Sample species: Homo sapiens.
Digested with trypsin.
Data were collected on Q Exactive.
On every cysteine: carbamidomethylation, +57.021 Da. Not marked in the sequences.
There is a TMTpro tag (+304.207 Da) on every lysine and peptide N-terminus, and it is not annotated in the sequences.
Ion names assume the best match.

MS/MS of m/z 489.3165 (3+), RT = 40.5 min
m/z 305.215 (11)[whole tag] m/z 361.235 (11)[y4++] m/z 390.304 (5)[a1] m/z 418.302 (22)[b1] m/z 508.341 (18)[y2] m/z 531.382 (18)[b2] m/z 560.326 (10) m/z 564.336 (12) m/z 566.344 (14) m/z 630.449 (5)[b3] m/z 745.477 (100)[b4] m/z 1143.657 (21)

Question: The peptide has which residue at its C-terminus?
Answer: Lysine (K)

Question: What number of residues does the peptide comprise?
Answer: 8 amino acid residues.

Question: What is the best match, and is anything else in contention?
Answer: LIVDGRGK, probability 0.99

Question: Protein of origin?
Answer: T-complex protein 1 subunit eta (CCT7, Q99832), residues 48 to 55.

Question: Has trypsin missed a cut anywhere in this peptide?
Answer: The number of missed sites is 1: after R6.